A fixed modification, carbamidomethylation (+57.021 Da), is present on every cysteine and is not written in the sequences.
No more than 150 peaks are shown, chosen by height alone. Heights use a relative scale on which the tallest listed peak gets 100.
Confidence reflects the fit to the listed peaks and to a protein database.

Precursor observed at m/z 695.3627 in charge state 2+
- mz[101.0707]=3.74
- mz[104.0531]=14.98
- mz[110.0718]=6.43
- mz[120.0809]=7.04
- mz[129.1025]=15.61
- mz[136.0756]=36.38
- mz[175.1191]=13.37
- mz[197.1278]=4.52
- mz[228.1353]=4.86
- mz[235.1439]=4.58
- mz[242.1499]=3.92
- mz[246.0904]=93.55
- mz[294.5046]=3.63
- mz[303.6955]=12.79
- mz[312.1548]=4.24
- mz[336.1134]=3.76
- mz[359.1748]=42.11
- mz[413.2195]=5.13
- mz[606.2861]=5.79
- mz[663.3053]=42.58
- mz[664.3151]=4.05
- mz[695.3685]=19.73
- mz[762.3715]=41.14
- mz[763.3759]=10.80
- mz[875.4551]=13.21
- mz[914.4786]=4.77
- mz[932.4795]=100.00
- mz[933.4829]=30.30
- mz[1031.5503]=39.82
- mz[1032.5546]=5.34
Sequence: MNLVGIVGTNSER
Certainty: very high, 99%
Alternatives: none close
Modifications: none | Formula: C57H100N18O20S | Monoisotopic mass: 1388.7082 Da | Precursor mass error: +1.9 ppm | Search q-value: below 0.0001 | Observed mass: 1388.711 Da
Assignments:
104.0531 immonium M
175.1191 y(1)
228.1353 int. NL
246.0904 b(2)
359.1748 b(3)
606.2861 y(5)
663.3053 y(6)
762.3715 y(7)
763.3759 y(7) isotope
875.4551 y(8)
932.4795 y(9)
933.4829 y(9) isotope
1031.5503 y(10)
1032.5546 y(10) isotope

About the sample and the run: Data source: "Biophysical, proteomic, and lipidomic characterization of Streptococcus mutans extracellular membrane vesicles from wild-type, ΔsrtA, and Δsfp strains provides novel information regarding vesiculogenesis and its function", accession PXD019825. Organism: Streptococcus mutans serotype C. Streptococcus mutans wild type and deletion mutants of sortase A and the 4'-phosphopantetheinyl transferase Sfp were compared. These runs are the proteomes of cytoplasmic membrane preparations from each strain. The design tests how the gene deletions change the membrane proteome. The proteins had been digested by trypsin. The peptides were measured on Q Exactive HF.